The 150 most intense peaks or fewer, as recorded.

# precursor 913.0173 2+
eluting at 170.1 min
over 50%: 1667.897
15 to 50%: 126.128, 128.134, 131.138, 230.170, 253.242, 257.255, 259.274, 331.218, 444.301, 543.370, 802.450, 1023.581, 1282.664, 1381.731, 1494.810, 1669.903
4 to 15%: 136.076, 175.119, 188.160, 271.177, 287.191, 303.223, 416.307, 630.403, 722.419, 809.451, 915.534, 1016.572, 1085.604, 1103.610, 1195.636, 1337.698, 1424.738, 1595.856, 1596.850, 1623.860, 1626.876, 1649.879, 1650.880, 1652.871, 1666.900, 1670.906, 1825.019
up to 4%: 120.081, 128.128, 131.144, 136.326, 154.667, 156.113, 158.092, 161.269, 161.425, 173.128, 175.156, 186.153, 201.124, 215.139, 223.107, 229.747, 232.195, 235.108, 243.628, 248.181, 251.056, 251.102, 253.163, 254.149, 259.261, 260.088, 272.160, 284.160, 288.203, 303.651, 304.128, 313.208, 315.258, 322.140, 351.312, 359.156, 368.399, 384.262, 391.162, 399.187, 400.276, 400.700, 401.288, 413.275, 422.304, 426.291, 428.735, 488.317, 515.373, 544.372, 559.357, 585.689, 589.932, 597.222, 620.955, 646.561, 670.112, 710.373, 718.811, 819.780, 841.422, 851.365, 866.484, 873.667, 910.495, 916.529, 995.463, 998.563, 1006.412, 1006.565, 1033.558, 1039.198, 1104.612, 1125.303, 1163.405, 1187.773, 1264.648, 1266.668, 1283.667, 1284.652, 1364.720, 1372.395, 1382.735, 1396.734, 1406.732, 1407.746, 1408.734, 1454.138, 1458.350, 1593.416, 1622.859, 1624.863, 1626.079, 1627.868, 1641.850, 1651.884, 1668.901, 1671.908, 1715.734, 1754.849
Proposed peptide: [TMT6plex]-TIVSGDLTSYASIIR (confidence 99%)
Mods: a TMT 6/10/11-plex tag on the N-terminus; Elemental formula: C78[13C]4H138N19[15N]O26; Calculated monoisotopic mass: 1824.0196 Da; Precursor error: +0.3 ppm; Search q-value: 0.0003; Protein: Uncharacterized protein (MGAL_10B087800, A0A8B6HRU8); Location: 705-719; Taxon: Mytilus galloprovincialis; Observed mass: 1824.020 Da; Residues the ladder does not order: G5-D6
Fragment matches: reporter ion at 126.128 | reporter ion at 128.128 | reporter ion at 128.134 | reporter ion at 131.138 | reporter ion at 131.144 | immonium Y at 136.076 | y1-NH3 at 158.092 | int SI-CO at 173.128 | y1 at 175.119 | int SI at 201.124 | int LT at 215.139 | int SY-CO at 223.107 | intact tag at 230.170 | int YA at 235.108 | int SY at 251.102 | int ASI-H2O at 254.149 | int SGD at 260.088 | y2-NH3 at 271.177 | int ASI at 272.160 | y2 at 288.203 | a1 at 303.223 | int SYA-H2O at 304.128 | int SYA at 322.140 | b1 at 331.218 | int VSGD at 359.156 | y3-NH3 at 384.262 | y3 at 401.288 | a2 at 416.307 | b2-H2O at 426.291 | b2 at 444.301 | y4 at 488.317 | a3 at 515.373 | b3 at 543.370 | b3 13C at 544.372 | y5 at 559.357 | b4 at 630.403 | y6 at 722.419 | b6 at 802.450 | y7 at 809.451 | y8 at 910.495 | b7 at 915.534 | b8-H2O at 998.563 | y9-NH3 at 1006.565 | b8 at 1016.572 | y9 at 1023.581 | b9-H2O at 1085.604 | b9 at 1103.610 | b9 13C at 1104.612 | y11 at 1195.636 | y12-H2O at 1264.648 | b10 at 1266.668 | y12 at 1282.664 | y12 13C at 1283.667 | y13 at 1381.731 | y13 13C at 1382.735 | b12-H2O at 1406.732 | b12-H2O 13C at 1407.746 | b12 at 1424.738 | y14 at 1494.810 | parent at 1825.019

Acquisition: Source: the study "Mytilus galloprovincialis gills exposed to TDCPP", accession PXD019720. Sampled organism(s): Mytilus galloprovincialis. Gill proteins extracted in urea/thiourea/CHAPS, pooled (4 gills), acetone-precipitated, reduced, alkylated, trypsin-digested, TMT6plex-labelled, high-pH reversed-phase fractionated (8 fractions); nanoLC-MS/MS on an LTQ Orbitrap Elite. The sample: run type: fraction series; material: gills; mixed conditions: control, solvent control (acetone) and TDCPP 10 µg/L at 7 and 28 days; extract: high pH reversed-phase peptide fraction; fraction: fraction 6. Digestion enzyme: trypsin. Data were collected on LTQ Orbitrap Elite.